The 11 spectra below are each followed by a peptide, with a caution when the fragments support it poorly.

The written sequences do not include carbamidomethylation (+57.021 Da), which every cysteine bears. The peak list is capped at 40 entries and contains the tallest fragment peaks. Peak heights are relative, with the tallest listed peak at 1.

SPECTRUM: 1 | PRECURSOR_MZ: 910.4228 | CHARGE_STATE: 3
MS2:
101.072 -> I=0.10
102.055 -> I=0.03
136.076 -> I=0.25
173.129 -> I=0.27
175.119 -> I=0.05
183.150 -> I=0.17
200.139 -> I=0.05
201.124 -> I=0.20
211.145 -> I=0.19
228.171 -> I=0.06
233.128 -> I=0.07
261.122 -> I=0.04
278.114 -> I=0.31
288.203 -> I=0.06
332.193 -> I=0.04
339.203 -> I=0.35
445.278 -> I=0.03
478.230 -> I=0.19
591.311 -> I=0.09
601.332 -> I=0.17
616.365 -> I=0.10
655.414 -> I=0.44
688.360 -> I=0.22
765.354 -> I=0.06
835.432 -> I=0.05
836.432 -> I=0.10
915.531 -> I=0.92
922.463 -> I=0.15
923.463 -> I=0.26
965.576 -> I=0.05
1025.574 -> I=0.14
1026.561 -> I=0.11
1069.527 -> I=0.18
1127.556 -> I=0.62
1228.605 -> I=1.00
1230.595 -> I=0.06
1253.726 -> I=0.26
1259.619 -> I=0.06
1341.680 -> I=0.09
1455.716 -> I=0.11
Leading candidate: GDEGDAIDDGEECIPLQPYPLLNAK
Confidence: low
Alternatives: none found
Peak assignments:
  332.193 y3
  445.278 y4
  655.414 y6
  915.531 y8
  1253.726 y11
  200.139 y2-H2O
  201.124 y2-NH3
  1026.561 y9-NH3
  339.203 internal PLQ
  101.072 Q immonium
  102.055 E immonium
  136.076 Y immonium

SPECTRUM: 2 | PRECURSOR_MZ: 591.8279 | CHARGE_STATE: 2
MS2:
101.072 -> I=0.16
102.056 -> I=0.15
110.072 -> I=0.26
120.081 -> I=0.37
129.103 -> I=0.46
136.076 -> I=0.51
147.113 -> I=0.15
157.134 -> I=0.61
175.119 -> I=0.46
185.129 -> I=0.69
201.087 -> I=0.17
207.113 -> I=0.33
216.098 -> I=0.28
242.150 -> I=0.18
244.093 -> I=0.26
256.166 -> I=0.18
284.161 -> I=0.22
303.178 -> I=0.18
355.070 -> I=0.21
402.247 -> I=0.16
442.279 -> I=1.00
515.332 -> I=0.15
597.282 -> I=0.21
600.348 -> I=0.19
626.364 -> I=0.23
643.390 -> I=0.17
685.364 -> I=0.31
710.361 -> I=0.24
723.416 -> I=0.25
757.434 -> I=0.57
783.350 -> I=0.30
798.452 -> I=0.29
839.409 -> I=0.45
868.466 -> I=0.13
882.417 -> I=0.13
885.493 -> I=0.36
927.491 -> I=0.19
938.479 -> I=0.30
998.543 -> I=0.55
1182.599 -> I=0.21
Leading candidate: ALAELQDPAVR
Confidence: high
Alternatives: none found
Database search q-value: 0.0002
Protein's organism: Trypanosoma brucei
Peak assignments:
  175.119 y1
  442.279 y4
  685.364 y6
  798.452 y7
  927.491 y8
  185.129 b2
  256.166 b3
  157.134 a2
  101.072 Q immonium
  102.056 E immonium

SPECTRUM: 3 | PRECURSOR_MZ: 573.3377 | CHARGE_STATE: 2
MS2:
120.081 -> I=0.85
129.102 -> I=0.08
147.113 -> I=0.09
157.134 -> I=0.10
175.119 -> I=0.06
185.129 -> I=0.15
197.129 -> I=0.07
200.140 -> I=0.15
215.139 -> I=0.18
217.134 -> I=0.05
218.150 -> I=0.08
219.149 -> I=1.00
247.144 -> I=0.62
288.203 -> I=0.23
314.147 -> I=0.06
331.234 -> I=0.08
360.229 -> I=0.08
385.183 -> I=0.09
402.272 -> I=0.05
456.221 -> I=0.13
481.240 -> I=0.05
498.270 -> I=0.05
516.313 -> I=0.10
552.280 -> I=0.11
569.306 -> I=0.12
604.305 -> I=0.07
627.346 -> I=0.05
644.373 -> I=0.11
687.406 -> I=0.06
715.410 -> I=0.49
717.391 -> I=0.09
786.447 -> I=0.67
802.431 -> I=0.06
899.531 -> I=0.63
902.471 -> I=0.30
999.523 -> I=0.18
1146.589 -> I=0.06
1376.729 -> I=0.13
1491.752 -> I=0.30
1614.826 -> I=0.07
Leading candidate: FVIAAQNAIAK
Confidence: high
Alternatives: none found
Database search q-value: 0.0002
Protein's organism: Trypanosoma brucei
Peak assignments:
  147.113 y1
  218.150 y2
  331.234 y3
  402.272 y4
  516.313 y5
  644.373 y6
  715.410 y7
  786.447 y8
  899.531 y9
  247.144 b2
  360.229 b3
  129.102 y1-H2O
  200.140 y2-H2O
  627.346 y6-NH3
  219.149 a2
  157.134 internal IA-CO
  185.129 internal IA
  314.147 internal AQN
  385.183 internal AAQN
  120.081 F immonium

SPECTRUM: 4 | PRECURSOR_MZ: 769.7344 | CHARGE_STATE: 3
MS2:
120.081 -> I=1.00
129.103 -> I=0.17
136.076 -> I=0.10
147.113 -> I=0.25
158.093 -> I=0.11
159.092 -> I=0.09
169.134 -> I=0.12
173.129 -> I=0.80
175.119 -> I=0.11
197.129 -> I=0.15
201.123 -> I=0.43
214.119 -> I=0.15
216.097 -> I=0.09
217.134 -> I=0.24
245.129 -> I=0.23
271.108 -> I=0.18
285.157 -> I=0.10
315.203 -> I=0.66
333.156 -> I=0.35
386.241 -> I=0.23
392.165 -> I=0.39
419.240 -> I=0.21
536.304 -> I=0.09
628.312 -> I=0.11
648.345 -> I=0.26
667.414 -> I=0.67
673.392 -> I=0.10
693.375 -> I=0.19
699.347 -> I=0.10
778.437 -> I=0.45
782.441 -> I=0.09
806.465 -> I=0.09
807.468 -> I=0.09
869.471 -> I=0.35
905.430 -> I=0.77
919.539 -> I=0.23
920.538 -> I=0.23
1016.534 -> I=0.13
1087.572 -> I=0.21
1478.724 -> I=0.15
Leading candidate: NAFVNVALPFM(ox)AFSDPIAAPAK
Confidence: fairly high
Alternatives: none found
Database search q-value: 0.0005
Protein's organism: Trypanosoma brucei
Peak assignments:
  147.113 y1
  315.203 y3
  386.241 y4
  667.414 y7
  782.441 y8
  869.471 y9
  1016.534 y10
  1087.572 y11
  1478.724 y14
  333.156 b3
  129.103 y1-H2O
  201.123 y2-NH3
  628.312 b6-NH3
  699.347 b7-NH3
  158.093 a2
  214.119 internal VN
  217.134 internal PF-CO
  245.129 internal PF
  285.157 internal NVA
  392.165 internal PFM(ox)
  120.081 F immonium

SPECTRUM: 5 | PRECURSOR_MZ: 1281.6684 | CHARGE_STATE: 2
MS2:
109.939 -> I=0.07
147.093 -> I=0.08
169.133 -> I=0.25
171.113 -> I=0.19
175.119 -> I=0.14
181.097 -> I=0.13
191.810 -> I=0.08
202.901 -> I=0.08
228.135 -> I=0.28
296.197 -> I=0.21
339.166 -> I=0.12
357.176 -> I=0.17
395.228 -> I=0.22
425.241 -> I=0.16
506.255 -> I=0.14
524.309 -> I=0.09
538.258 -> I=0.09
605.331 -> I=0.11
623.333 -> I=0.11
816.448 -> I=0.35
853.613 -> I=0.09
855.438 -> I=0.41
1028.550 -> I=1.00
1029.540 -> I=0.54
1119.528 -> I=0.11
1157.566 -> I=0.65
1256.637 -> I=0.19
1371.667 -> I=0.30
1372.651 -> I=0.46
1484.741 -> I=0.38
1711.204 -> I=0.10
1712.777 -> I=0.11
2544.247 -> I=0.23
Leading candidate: QVEPTPVVEVIDVEPDTLQDAIR
Confidence: fairly high
Alternatives: none found
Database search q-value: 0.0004
Protein's organism: Trypanosoma brucei
Peak assignments:
  175.119 y1
  816.448 y7
  1028.550 y9
  1157.566 y10
  1256.637 y11
  1371.667 y12
  1484.741 y13
  228.135 b2
  357.176 b3
  339.166 b3-H2O
  538.258 b5-NH3
  296.197 internal PVV
  395.228 internal PTPV
  623.333 internal PTPVVE

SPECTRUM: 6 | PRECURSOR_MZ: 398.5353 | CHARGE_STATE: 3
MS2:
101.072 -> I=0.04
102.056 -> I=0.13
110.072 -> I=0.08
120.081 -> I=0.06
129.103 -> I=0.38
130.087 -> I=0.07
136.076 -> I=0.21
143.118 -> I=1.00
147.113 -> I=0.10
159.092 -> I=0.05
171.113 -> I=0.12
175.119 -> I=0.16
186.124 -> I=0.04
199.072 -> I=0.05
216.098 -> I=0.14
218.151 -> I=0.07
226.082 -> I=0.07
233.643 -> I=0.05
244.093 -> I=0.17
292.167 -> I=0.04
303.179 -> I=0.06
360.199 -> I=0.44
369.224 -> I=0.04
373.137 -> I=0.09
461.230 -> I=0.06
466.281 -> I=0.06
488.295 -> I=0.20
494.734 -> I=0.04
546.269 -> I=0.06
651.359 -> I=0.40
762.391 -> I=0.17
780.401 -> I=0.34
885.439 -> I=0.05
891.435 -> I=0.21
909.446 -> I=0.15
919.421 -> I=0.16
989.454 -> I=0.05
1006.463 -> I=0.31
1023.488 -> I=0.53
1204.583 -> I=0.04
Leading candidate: GLNEEYKGQR
Confidence: high
Alternatives: none found
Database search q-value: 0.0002
Protein's organism: Trypanosoma brucei
Peak assignments:
  175.119 y1
  303.179 y2
  360.199 y3
  488.295 y4
  651.359 y5
  780.401 y6
  909.446 y7
  1023.488 y8
  171.113 b2
  762.391 y6-H2O
  1006.463 y8-NH3
  143.118 a2
  186.124 internal KG
  216.098 internal NE-CO
  226.082 internal NE-H2O
  244.093 internal NE
  292.167 internal YK
  373.137 internal NEE
  101.072 Q immonium
  102.056 E immonium
  136.076 Y immonium

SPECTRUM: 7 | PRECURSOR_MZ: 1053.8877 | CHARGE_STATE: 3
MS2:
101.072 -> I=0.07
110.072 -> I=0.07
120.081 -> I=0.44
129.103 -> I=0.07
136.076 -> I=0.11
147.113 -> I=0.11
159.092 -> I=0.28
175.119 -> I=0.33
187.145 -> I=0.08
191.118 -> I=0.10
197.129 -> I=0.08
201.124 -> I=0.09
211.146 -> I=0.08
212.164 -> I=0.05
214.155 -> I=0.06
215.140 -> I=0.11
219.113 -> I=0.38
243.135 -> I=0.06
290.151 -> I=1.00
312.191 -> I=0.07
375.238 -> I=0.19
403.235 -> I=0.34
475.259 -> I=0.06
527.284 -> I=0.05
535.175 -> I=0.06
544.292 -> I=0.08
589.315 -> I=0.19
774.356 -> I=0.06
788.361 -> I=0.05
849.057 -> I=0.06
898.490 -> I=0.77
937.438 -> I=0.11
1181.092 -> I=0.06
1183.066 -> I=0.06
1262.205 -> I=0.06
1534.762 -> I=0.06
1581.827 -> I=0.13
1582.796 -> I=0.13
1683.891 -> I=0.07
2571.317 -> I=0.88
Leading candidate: AFALWPITYVESVTPSEIEKPPSLEEVK
Confidence: fairly high
Alternatives: none found
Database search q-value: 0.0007
Protein's organism: Trypanosoma brucei
Peak assignments:
  147.113 y1
  898.490 y8
  1581.827 y14
  219.113 b2
  290.151 b3
  403.235 b4
  589.315 b5
  129.103 y1-H2O
  191.118 a2
  375.238 a4
  187.145 internal IT-CO
  197.129 internal IT-H2O
  201.124 internal VT
  211.146 internal PI
  215.140 internal IT
  243.135 internal EI
  312.191 internal PIT
  475.259 internal PITY
  120.081 F immonium
  136.076 Y immonium
  159.092 W immonium

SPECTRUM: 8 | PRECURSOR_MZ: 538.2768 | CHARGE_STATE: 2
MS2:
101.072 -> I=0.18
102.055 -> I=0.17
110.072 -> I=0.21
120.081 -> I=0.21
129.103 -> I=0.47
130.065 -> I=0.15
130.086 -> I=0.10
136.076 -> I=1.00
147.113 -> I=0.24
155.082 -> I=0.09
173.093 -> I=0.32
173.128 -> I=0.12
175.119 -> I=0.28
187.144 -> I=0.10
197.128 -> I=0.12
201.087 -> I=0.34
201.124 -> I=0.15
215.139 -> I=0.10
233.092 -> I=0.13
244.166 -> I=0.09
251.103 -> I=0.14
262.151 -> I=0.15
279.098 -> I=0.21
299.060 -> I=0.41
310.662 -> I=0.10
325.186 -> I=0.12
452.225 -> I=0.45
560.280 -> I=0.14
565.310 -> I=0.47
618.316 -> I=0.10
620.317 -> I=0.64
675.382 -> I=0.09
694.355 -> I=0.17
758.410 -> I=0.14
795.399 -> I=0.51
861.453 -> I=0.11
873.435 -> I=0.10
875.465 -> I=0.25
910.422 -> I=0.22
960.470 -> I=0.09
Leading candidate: AEAEAAAMALK
Confidence: fairly high
Alternatives: none found
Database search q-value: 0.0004
Protein's organism: Trypanosoma brucei
Peak assignments:
  147.113 y1
  675.382 y7
  875.465 y9
  201.087 b2
  129.103 y1-H2O
  130.086 y1-NH3
  173.093 a2
  102.055 E immonium

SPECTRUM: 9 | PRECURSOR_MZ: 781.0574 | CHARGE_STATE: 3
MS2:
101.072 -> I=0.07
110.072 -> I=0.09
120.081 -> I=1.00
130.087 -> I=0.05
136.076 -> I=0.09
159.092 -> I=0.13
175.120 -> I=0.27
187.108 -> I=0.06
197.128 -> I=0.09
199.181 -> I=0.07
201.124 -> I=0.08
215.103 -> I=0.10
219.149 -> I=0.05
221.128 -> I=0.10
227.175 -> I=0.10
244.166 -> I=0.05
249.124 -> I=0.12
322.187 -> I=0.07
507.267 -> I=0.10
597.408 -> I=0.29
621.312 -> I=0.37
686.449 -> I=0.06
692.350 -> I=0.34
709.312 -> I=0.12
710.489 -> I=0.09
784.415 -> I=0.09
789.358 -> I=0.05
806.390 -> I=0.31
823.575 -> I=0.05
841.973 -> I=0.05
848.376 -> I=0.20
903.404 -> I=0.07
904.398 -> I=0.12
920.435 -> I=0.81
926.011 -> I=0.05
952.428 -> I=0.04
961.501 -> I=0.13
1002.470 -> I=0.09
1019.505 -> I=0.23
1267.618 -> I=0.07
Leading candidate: VDTFEQQILTFVNNANANFR
Confidence: high
Alternatives: none found
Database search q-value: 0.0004
Protein's organism: Trypanosoma brucei
Peak assignments:
  175.120 y1
  322.187 y2
  507.267 y4
  621.312 y5
  692.350 y6
  806.390 y7
  920.435 y8
  1019.505 y9
  1267.618 y11
  215.103 b2
  848.376 b7
  789.358 y7-NH3
  903.404 y8-NH3
  1002.470 y9-NH3
  187.108 a2
  199.181 internal IL-CO
  221.128 internal TF-CO
  227.175 internal IL
  249.124 internal TF
  101.072 Q immonium
  120.081 F immonium

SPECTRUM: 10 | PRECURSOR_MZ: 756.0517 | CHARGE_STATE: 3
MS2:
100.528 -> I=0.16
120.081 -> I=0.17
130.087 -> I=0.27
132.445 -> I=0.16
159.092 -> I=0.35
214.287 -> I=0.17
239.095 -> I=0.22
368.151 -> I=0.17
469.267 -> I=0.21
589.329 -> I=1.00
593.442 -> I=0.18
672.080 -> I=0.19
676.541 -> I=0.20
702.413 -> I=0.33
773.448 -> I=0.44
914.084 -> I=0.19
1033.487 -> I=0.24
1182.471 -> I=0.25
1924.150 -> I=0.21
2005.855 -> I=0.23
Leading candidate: SGETEDTYIADLVVALGSGQIK
Confidence: low
Alternatives: none found
Peak assignments:
  589.329 y6
  702.413 y7
  773.448 y8
  1182.471 b11
  130.087 y1-NH3

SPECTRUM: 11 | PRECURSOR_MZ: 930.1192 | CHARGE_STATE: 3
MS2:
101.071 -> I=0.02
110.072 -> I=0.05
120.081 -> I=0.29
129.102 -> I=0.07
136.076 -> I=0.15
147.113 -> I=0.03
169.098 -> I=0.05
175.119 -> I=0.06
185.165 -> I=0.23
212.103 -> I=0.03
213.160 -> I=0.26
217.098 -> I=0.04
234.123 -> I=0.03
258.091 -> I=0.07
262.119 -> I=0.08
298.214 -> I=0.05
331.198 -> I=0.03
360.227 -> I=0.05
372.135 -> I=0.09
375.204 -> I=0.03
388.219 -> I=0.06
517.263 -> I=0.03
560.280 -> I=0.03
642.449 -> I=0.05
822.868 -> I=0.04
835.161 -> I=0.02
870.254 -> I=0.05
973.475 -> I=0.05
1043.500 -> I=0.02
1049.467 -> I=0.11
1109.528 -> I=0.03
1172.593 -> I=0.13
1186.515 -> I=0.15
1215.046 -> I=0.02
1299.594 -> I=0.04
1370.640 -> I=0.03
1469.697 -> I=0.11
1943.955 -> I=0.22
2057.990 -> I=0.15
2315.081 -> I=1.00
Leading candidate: VLFNPCNPTYIVALHGSCVEEGPSK
Confidence: high
Alternatives: none found
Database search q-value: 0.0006
Protein's organism: Trypanosoma brucei
Peak assignments:
  147.113 y1
  331.198 y3
  388.219 y4
  517.263 y5
  1049.467 y10
  1186.515 y11
  1299.594 y12
  1370.640 y13
  1469.697 y14
  1943.955 y18
  2057.990 y19
  1109.528 y20^2
  2315.081 y21
  213.160 b2
  360.227 b3
  1043.500 b9
  129.102 y1-H2O
  185.165 a2
  212.103 internal NP
  234.123 internal FN-CO
  258.091 internal PC
  262.119 internal FN
  372.135 internal NPC
  375.204 internal LFN
  110.072 H immonium
  120.081 F immonium
  136.076 Y immonium

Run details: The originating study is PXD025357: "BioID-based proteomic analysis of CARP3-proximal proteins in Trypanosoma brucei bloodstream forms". Derived from Trypanosoma brucei. BioID streptavidin enrichment; short SDS-PAGE single band, reduction, alkylation, in-gel trypsin digest; nanoLC C18 108 min gradient on Q Exactive, positive mode, top-12 data-dependent HCD. Peptides were produced with trypsin as the protease. Spectra from Q Exactive. The software merged each recognised isotope cluster into one peak at charge 1.